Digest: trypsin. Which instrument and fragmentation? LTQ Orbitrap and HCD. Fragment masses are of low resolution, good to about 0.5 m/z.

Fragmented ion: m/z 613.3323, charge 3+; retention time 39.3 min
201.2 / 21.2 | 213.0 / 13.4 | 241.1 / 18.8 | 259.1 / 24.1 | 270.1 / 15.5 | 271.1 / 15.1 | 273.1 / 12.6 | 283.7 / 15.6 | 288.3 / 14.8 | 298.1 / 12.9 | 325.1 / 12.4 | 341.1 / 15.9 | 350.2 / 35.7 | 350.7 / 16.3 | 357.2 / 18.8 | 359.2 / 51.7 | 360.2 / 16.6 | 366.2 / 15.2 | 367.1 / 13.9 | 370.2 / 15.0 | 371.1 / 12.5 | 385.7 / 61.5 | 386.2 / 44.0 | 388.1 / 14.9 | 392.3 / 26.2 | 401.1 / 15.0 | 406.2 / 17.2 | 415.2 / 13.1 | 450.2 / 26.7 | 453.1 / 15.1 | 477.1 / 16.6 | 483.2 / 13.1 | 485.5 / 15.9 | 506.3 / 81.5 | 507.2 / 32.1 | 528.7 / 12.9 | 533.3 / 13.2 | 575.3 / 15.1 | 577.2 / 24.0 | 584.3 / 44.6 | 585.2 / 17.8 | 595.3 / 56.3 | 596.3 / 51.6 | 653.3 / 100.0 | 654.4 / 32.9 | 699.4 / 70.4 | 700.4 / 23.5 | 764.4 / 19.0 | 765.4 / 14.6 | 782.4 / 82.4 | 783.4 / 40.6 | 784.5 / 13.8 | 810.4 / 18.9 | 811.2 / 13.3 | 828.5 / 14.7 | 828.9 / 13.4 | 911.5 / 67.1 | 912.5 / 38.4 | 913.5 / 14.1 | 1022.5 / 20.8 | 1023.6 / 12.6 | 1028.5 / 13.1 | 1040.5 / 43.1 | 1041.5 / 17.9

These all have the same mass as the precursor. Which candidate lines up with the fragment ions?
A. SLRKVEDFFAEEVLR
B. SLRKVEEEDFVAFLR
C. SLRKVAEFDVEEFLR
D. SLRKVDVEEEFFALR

D = SLRKVDVEEEFFALR. Matched ions (b and y): 8 for A, 6 for B, 7 for C and 14 for D.

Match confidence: very high, 99%
Labelled peaks: 288.3 is y2 | 359.2 is y3 | 506.3 is y4 | 653.3 is y5 | 782.4 is y6 | 911.5 is y7 | 1040.5 is y8 | 201.2 is b2 | 357.2 is b3 | 485.5 is b4 | 699.4 is b6 | 350.2 is b6++ | 764.4 is y6-H2O | 360.2 is y3 isotope | 507.2 is y4 isotope | 654.4 is y5 isotope | 700.4 is b6 isotope | 783.4 is y6 isotope | 912.5 is y7 isotope | 1041.5 is y8 isotope